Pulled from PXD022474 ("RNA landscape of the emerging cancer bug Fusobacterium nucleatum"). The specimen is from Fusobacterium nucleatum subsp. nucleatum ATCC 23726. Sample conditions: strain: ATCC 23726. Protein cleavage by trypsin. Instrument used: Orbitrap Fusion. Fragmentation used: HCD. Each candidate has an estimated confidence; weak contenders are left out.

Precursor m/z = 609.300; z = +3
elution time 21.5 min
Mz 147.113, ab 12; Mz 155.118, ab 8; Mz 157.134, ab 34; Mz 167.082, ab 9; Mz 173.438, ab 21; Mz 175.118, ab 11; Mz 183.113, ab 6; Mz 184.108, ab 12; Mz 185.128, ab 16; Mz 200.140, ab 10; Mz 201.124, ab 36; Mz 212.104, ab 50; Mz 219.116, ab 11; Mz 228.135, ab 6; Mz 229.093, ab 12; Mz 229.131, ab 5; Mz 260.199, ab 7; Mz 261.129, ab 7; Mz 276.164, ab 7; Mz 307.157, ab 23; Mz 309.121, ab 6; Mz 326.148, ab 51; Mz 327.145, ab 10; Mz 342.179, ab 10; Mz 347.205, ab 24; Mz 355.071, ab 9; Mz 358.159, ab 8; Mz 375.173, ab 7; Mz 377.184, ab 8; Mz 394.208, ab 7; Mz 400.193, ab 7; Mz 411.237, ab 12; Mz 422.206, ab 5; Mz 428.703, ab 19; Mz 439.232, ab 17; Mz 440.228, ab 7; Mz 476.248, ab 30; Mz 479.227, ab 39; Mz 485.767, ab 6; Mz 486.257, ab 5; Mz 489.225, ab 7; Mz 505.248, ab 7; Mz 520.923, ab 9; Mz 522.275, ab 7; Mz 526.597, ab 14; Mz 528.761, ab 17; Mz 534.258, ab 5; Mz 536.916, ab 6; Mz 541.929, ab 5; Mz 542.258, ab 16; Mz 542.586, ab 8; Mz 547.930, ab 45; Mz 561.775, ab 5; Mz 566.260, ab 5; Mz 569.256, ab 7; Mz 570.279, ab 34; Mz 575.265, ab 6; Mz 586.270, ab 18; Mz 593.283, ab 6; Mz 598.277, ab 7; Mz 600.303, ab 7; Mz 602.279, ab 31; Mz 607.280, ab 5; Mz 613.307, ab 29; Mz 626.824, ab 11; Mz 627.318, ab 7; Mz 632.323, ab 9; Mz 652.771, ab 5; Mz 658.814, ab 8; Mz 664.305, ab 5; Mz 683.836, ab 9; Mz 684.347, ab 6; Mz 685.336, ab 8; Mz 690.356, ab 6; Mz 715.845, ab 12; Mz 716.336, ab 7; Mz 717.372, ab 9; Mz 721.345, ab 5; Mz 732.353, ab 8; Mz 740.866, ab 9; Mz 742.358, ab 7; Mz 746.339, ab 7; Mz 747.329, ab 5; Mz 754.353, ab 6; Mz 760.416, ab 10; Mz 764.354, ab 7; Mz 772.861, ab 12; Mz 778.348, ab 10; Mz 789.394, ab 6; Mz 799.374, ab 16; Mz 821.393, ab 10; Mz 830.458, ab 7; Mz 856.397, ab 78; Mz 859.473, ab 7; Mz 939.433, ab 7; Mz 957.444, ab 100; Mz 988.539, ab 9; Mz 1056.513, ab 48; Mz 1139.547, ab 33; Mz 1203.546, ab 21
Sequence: LAPNNIM[Oxidation]VTGGEHEATR
Probability: 0.99
Modified residues: oxidation on M7; Chemical formula: C75H124N24O27S; Taxon: Fusobacterium nucleatum; Precursor neutral mass: 1824.878 Da
Assignments: a2+ 157.134, y1+ 175.118, int. VT-H2O 183.113, int. PN-CO 184.108, b2+ 185.128, int. NI-CO 200.140, int. VT 201.124, int. PN 212.104, int. NI 228.135, int. NN 229.093, int. IM[Oxidation] 261.129, y2+ 276.164, y5++ 307.157, int. PNN 326.148, int. NNI 342.179, y3+ 347.205, int. NIM[Oxidation] 375.173, y7++ 400.193, y8++ 428.703, int. PNNI 439.232, y4+ 476.248, y9++ 479.227, y10++ 528.761, y15+++ 547.930, y11-CH4SO++ 570.279, int. PNNIM[Oxidation] 586.270, y11-H2O++ 593.283, y11++ 602.279, y5+ 613.307, y12-CH4SO++ 626.824, y12++ 658.814, int. PNNIM[Oxidation]V 685.336, y13++ 715.845, y14-CH4SO++ 740.866, y6+ 742.358, y14-NH3++ 764.354, y14++ 772.861, y15-CH4SO++ 789.394, y7+ 799.374, y15++ 821.393, y8+ 856.397, y9-H2O+ 939.433, y9+ 957.444, y10+ 1056.513, y11-CH4SO+ 1139.547, y11+ 1203.546